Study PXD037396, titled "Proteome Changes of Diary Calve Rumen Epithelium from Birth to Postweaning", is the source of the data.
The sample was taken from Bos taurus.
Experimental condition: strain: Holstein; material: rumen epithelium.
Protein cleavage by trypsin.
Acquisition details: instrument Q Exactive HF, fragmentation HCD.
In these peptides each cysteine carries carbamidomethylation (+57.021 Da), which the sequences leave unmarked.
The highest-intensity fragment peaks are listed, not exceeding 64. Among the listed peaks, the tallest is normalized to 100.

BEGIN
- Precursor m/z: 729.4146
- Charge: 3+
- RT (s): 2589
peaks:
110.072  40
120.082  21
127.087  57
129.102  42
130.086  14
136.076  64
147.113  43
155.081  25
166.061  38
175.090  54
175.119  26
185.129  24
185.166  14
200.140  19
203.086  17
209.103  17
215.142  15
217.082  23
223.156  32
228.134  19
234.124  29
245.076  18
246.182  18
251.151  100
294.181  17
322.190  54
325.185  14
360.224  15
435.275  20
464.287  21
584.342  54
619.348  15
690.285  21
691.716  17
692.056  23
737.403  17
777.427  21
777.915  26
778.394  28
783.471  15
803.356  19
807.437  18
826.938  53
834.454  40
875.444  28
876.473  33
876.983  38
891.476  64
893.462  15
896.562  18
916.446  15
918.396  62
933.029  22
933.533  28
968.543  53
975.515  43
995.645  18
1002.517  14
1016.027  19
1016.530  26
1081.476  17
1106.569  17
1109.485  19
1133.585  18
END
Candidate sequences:
1. LHALVVGPGLGRDDALLENVK: 90%
Mods: none; Formula: C97H164N28O29; Share of listed intensity explained: 38%; Bonds covered: 9 of 20; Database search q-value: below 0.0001; From protein: ATP-dependent (S)-NAD(P)H-hydrate dehydratase (NAXD, E1BNQ4); Order not shown by the fragments: L1-H2, G7-R12, D13-E18
Annotation: {"147.11": "y1", "246.18": "y2", "360.22": "y3", "1016.53": "y9", "777.43": "y15^2+", "826.94": "y16^2+", "876.47": "y17^2+", "933.03": "y18^2+", "968.54": "y19^2+", "251.15": "b2", "322.19": "b3", "435.28": "b4", "129.10": "y1-H2O", "130.09": "y1-NH3", "584.34": "y5-H2O", "223.16": "a2", "228.13": "GLG internal", "325.19": "GPGL internal", "110.07": "H immonium", "933.53": "y18^2+ isotope"}